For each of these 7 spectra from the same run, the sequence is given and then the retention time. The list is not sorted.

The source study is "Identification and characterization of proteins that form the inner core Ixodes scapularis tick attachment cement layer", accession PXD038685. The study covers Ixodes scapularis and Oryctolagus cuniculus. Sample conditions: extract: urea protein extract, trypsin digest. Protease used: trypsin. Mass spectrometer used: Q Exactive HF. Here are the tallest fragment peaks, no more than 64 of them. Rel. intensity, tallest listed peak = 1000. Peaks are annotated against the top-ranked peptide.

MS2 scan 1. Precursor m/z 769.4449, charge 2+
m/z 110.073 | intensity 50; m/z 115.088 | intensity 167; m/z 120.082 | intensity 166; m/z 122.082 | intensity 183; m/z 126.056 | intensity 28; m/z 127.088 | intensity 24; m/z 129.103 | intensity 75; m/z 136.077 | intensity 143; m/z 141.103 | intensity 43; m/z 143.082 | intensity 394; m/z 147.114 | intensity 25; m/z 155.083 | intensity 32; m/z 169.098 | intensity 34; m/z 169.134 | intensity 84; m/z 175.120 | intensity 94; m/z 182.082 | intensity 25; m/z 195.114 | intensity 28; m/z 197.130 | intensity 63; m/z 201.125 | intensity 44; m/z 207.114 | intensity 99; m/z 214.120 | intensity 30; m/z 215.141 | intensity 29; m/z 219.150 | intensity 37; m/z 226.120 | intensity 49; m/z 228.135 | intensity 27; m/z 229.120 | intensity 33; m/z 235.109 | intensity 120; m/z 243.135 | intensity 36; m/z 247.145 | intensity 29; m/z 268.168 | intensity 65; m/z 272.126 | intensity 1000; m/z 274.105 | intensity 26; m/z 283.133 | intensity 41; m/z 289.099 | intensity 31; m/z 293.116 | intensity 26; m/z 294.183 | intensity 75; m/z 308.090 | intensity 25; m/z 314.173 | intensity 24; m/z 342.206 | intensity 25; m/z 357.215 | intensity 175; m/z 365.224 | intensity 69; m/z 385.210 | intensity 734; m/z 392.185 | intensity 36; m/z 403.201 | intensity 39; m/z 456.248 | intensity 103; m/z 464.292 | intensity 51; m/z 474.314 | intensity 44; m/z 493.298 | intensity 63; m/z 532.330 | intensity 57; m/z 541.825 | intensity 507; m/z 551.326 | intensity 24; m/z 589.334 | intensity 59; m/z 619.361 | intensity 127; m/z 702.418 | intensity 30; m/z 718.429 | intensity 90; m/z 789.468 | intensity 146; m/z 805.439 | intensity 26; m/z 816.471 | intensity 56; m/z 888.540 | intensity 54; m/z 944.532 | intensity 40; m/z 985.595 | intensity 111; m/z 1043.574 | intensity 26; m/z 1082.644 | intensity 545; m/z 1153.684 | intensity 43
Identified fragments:
272.13  b2
385.21  b3
1082.64  y10
541.83  y10²⁺
143.08  b1
357.22  a3
115.09  a1
120.08  Imm-F
789.47  y7
619.36  y5
985.60  y9
456.25  b4
175.12  y1
718.43  y6
169.13  int PV-CO
294.18  int PPV
365.22  int APPV
268.17  int PVA
197.13  int PV
493.30  y9²⁺
532.33  y4
888.54  y8
464.29  int PPVAV
1153.68  y11
141.10  int AP-CO
243.14  int EL
169.10  int AP
215.14  int EL-CO
195.11  int PP
551.33  int PPVAVS
314.17  int ELA
Sequence: [Carbamyl]-VELAPPVAVSPFIR
Match confidence: probable, 85%
Close rivals: another sequence or form (unlikely, 15%)
RT (min): 114.5

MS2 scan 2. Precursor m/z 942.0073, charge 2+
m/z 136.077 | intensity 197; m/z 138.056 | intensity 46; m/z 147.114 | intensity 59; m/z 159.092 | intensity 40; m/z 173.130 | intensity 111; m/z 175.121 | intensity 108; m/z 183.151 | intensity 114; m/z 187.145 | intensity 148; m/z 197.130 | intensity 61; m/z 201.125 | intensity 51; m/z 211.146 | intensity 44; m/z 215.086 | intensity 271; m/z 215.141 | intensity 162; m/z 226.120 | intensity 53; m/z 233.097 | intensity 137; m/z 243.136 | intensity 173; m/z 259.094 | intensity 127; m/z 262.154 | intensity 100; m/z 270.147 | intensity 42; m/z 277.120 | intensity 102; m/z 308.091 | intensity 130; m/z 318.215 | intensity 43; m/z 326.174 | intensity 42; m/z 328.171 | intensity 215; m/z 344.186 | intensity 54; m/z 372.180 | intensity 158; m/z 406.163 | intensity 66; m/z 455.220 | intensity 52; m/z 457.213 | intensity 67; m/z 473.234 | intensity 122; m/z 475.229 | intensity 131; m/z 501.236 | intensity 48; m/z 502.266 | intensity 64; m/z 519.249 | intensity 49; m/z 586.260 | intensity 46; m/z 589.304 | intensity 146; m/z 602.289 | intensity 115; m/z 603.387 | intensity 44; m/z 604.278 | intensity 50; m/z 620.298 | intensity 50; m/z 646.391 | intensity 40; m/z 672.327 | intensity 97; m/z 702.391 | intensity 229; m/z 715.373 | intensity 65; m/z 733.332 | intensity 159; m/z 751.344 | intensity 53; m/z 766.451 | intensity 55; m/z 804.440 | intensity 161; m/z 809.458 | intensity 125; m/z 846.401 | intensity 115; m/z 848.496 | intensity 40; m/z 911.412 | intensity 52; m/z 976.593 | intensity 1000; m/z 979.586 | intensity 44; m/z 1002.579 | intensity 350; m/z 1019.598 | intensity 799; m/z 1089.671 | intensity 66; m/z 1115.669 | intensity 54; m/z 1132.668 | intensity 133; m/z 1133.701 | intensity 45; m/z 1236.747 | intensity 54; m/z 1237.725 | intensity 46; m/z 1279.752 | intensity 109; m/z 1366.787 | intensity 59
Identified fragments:
1019.60  y8
1002.58  y8-NH3
215.09  b2-H2O
702.39  int PIYSQI
328.17  b3-H2O
136.08  Imm-Y
733.33  b6-H2O
372.18  int LEE
589.30  int PIYSQ
233.10  b2
1132.67  y9
475.23  b4
809.46  y6
1279.75  y10
457.21  b4-H2O
406.16  int EEF
147.11  y1
344.19  int TLE
1115.67  y9-NH3
751.34  b6
604.28  b5
519.25  int LEEF
586.26  b5-H2O
318.22  y2
326.17  int TLE-H2O
646.39  y5
Sequence: MTLEEFLPIYSQIK[Carbamyl]K
Match confidence: probable, 90%
Close rivals: none found
RT (min): 119.5

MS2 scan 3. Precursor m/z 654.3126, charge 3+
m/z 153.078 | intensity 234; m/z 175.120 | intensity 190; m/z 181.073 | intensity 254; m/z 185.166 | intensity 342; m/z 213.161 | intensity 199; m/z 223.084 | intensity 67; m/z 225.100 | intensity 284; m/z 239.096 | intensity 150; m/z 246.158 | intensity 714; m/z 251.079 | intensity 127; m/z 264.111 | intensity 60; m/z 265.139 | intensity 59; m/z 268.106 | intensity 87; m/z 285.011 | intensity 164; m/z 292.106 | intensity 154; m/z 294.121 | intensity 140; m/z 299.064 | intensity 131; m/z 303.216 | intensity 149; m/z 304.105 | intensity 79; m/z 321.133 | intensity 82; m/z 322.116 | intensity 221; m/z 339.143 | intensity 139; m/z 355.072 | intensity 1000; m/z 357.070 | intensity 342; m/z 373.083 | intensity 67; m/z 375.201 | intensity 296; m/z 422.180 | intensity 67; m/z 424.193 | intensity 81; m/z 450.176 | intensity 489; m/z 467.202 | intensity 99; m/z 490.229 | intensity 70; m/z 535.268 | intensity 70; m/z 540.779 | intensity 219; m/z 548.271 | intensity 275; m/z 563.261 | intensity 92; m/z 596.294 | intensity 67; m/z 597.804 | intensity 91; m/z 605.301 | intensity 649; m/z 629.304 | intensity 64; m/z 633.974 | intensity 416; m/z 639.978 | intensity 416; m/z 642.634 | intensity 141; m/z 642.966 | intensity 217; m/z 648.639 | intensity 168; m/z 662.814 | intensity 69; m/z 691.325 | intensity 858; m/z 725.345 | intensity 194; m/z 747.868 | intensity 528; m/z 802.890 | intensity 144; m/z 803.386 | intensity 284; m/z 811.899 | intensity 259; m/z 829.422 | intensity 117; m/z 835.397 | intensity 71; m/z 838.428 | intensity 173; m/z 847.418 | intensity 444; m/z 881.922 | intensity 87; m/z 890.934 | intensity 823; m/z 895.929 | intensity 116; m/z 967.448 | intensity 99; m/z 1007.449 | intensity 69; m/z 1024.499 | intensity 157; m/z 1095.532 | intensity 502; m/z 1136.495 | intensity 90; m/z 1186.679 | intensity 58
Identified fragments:
691.33  y12²⁺
890.93  y16²⁺
246.16  y2
605.30  y10²⁺
747.87  y13²⁺
450.18  b4-NH3
847.42  y15²⁺
375.20  y3
225.10  b4-H2O²⁺
803.39  y14-NH3²⁺
811.90  y14²⁺
181.07  b1
153.08  a1
540.78  y9²⁺
175.12  y1
648.64  p-NH3³⁺
802.89  y14-H2O²⁺
339.14  b3
829.42  y7-NH3
467.20  b4
563.26  b5-NH3
881.92  y16-H2O²⁺
268.11  b2
321.13  b3-H2O
490.23  y4
662.81  y11²⁺
596.29  y10-H2O²⁺
629.30  y5-NH3
Sequence: [Carbamyl]-HSAQIGDESFSIRDEAR
Match confidence: probable, 90%
Close rivals: none found
RT (min): 68.2

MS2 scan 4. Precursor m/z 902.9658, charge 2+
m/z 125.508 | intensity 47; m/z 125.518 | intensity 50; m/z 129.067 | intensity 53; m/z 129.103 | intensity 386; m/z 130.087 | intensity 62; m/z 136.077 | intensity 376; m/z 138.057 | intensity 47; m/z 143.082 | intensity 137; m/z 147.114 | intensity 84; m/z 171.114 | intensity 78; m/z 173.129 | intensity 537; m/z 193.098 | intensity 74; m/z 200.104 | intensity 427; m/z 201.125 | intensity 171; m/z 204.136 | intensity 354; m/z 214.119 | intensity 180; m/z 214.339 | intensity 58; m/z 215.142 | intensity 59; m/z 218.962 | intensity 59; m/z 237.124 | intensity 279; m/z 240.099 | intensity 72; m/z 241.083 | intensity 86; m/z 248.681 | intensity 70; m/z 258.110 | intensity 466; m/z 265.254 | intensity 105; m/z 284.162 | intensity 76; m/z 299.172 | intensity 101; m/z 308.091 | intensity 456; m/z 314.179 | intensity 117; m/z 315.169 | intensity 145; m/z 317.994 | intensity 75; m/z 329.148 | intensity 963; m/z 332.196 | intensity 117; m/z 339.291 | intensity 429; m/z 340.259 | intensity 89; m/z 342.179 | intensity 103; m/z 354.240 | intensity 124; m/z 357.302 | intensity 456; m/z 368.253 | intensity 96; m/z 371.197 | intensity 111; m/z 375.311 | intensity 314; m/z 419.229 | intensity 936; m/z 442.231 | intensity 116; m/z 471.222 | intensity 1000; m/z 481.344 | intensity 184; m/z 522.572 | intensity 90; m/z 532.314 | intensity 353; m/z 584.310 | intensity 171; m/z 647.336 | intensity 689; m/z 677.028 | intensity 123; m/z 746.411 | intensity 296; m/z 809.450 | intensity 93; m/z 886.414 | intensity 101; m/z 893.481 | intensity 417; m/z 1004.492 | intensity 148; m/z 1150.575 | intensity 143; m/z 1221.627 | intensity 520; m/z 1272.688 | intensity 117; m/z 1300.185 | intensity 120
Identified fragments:
471.22  b4
329.15  int AQE
419.23  y4
647.34  y6
173.13  int LS-CO
1221.63  y11
258.11  int QE
200.10  int AQ
893.48  y8
129.10  y1-H2O
204.14  y2
532.31  y5
746.41  y7
214.12  b2
201.13  int LS
584.31  b5
315.17  y3-NH3
1150.58  y10
143.08  b1
332.20  y3
314.18  a3
442.23  int AQEI
371.20  int QEI
342.18  b3
147.11  y1
240.10  int QE-H2O
130.09  y1-NH3
Sequence: [Carbamyl]-VAQEIAEQFVDLSQGK
Match confidence: probable, 85%
Close rivals: another sequence or form (unlikely, 15%)
RT (min): 135.2

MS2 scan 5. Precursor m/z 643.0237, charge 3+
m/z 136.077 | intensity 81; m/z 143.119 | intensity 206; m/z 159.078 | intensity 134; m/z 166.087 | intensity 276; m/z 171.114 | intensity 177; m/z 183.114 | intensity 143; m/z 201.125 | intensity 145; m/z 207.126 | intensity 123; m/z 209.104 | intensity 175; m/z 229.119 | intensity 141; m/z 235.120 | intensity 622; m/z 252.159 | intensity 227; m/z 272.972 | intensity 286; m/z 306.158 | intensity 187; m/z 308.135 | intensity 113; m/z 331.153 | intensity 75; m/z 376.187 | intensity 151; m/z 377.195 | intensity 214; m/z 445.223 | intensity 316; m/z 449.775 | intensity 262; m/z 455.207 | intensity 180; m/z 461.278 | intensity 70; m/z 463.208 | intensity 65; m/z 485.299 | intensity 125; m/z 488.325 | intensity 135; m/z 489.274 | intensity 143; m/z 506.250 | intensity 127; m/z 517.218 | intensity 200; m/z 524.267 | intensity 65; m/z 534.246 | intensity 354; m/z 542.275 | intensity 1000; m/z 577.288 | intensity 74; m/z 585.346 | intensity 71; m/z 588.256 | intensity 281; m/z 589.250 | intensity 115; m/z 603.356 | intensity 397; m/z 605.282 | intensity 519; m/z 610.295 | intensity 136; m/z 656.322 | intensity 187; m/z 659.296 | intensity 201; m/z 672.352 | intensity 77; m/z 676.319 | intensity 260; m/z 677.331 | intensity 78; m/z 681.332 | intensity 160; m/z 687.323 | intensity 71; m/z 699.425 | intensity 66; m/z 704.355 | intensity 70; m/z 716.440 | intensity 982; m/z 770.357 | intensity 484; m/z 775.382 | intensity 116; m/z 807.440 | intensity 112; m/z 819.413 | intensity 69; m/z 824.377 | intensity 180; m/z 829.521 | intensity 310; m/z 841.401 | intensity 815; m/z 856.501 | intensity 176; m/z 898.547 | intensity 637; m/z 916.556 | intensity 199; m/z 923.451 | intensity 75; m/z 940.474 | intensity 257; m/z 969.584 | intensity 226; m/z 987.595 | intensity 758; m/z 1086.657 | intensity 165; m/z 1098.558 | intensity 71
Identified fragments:
542.28  y5
716.44  b6
841.40  y8
987.60  b9
898.55  b8-H2O
235.12  int PH
770.36  y7
603.36  b5
445.22  y4
829.52  b7
166.09  y1
449.78  b8-H2O²⁺
940.47  y9
969.58  b9-H2O
377.20  int PHAA
143.12  int AV-CO
916.56  b8
306.16  int PHA
656.32  y6
824.38  y8-NH3
171.11  int AV
209.10  int HA
1086.66  b10
376.19  int FLD
201.13  int LS
183.11  int LS-H2O
489.27  int FLDL
229.12  int LD
488.33  b4
159.08  int SA
506.25  y10²⁺
485.30  b9-H2O²⁺
207.13  int PH-CO
923.45  y9-NH3
585.35  b5-H2O
463.21  int NNPH
Sequence: KVFLDLLSAVANNPHAAF
Match confidence: confident, 99%
Close rivals: none found
RT (min): 117.2

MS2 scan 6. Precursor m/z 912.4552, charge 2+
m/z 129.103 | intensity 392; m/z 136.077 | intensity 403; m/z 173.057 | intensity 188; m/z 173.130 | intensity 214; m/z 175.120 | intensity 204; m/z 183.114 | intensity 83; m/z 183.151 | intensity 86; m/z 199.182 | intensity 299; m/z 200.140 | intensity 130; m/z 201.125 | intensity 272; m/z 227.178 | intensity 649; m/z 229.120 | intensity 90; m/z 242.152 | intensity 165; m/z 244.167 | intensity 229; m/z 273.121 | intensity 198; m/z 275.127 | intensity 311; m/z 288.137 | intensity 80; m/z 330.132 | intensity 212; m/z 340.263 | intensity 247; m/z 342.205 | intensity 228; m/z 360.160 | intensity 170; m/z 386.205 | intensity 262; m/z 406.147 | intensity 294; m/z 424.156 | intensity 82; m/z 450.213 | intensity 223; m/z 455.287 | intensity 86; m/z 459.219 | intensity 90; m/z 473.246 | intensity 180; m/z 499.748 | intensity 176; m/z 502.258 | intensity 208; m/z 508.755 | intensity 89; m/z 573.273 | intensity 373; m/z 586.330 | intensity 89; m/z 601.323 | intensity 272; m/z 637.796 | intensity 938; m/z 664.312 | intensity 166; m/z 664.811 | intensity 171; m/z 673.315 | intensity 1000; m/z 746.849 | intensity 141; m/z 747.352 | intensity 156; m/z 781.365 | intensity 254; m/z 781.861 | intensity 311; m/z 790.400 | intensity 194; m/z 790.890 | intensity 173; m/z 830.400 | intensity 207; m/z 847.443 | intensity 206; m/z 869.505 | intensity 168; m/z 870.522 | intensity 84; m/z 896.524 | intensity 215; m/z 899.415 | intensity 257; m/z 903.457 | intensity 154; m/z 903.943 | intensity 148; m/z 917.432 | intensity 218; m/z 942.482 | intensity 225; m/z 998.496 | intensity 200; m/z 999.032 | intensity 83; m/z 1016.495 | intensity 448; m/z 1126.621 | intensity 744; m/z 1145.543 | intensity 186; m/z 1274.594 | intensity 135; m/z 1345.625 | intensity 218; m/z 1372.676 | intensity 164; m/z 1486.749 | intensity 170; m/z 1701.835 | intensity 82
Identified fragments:
673.32  b14²⁺
637.80  b13²⁺
227.18  y2-H2O
1016.50  b11
573.27  b12²⁺
275.13  b2
781.86  b16-H2O²⁺ iso1
201.13  int SL
601.32  b6
899.42  b10-H2O
781.37  b16-H2O²⁺
450.21  b10-H2O²⁺
1345.63  b14
917.43  b10
173.13  int SL-CO
330.13  int EEA
502.26  b5
830.40  b9
998.50  b11-H2O
790.40  y7-H2O
173.06  int GD
1145.54  b12
499.75  b11-H2O²⁺
664.81  b14-H2O²⁺ iso1
664.31  b14-H2O²⁺
747.35  b15²⁺ iso1
903.46  p-H2O²⁺
903.94  p-NH3²⁺
746.85  b15²⁺
1274.59  b13
459.22  b10²⁺
229.12  int VE
508.76  b11²⁺
183.11  int SL-H2O
Sequence: HHGAVVGGDSVEEAFSLL
Match confidence: confident, 99%
Close rivals: none found
RT (min): 109.6

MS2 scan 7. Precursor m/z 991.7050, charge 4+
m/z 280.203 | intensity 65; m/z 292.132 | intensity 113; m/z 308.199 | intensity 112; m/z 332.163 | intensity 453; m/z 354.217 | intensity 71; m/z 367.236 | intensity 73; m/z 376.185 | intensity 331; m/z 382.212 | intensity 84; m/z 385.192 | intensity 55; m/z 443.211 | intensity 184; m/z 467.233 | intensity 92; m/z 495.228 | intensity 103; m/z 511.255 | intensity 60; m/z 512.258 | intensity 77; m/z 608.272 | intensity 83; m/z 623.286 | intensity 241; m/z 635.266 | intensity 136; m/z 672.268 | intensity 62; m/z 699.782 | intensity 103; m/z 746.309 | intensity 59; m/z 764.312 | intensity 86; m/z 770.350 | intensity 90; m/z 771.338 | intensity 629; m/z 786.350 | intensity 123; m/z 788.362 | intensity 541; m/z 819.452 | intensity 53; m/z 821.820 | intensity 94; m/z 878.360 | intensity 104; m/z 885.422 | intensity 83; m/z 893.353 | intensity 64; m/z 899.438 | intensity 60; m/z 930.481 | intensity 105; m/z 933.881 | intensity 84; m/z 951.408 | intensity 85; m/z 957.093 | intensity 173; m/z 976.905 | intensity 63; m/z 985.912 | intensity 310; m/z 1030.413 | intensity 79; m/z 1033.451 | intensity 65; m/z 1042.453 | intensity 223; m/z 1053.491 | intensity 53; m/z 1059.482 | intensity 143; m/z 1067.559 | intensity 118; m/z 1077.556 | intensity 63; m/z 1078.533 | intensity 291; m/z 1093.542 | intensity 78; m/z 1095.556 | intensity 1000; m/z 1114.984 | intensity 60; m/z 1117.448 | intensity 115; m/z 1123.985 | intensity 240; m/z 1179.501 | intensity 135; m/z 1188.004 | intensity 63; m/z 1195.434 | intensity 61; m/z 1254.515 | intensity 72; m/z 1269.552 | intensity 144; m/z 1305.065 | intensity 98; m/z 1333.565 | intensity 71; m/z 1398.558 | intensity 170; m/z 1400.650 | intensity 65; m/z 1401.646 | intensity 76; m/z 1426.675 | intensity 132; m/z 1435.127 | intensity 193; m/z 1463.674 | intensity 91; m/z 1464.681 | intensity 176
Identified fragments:
1095.56  b11
771.34  b8-NH3
788.36  b8
332.16  int PYA
376.19  y4
985.91  y19²⁺
1078.53  b11-NH3
623.29  int PYAYQ
1123.99  y21²⁺
1042.45  y20²⁺
1435.13  y26²⁺
957.09  y26³⁺
1398.56  y14
1269.55  y23²⁺
1059.48  y29³⁺
635.27  y7
1179.50  y22-NH3²⁺
786.35  int PYAYQY
1067.56  a11
1117.45  y11
292.13  int YQ
308.20  int PPI
878.36  y17²⁺
495.23  int PYAY
699.78  y14²⁺
1305.07  y24²⁺
821.82  y16²⁺
770.35  b8-H2O
764.31  y8
933.88  y18-NH3²⁺
382.21  b5
608.27  b7-NH3
885.42  b9
1030.41  y10
1254.52  y12
354.22  a5
1033.45  y20-H2O²⁺
893.35  y9
1188.00  y22²⁺
976.91  y19-H2O²⁺
1077.56  b11-H2O
511.26  b6
1114.98  y21-H2O²⁺
746.31  y8-H2O
Sequence: GPAGVENYPPIPYAYQYLSQLEDGSHSHEESGDGN[Deamidated]GK
Match confidence: probable, 95%
Close rivals: none found
RT (min): 109.5